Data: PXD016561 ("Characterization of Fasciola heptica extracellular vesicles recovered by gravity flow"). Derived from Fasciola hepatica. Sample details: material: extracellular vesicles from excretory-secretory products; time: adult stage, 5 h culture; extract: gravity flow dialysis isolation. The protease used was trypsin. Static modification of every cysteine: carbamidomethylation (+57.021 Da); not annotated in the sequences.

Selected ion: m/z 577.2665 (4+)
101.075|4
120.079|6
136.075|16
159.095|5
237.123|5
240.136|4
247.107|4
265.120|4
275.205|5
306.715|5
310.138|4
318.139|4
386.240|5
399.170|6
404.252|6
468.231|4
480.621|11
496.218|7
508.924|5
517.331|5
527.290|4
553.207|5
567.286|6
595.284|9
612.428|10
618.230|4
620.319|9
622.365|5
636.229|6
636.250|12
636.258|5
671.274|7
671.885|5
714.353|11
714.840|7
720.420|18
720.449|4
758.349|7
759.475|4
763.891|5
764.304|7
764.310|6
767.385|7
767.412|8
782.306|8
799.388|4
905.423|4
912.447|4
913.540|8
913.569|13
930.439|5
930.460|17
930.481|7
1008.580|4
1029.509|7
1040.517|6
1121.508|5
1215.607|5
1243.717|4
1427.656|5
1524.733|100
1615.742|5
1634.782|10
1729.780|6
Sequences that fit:
* YTACGTQPPDWVYFTDEKK (99%)
Modifications: only the fixed ones; Elemental formula: C105H148N24O33S; Intensity explained: 57%; Bond coverage: 11 of 18; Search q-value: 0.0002; Protein match: CUB domain-containing protein (D915_010349, A0A2H1BS07); Location: 107-125; Measured neutral mass: 2305.037 Da; Stretches of unproven order: Y1-T2, A3-G5, T6-Q7, P9-D10, T15-D16
Labelled peaks:
immonium F 120.079
immonium Y 136.075
a_2 237.123
b_2-H2O 247.107
b_2 265.120
y_2 275.205
PPD internal 310.138
b_3-H2O 318.139
y_3-H2O 386.240
y_3 404.252
PPDW internal 496.218
y_12 3+ 508.924
b_5 553.207
PPDWV internal 595.284
y_5 620.319
b_6-H2O 636.250
y_11 2+ 714.353
PPDWVY internal 758.349
b_7-H2O 764.304
y_6 767.385
b_7 782.306
y_7-H2O 912.447
y_7 930.460
y_8 1029.509
y_9 1215.607
y_11 1427.656
y_12 1524.733
y_13-H2O 1634.782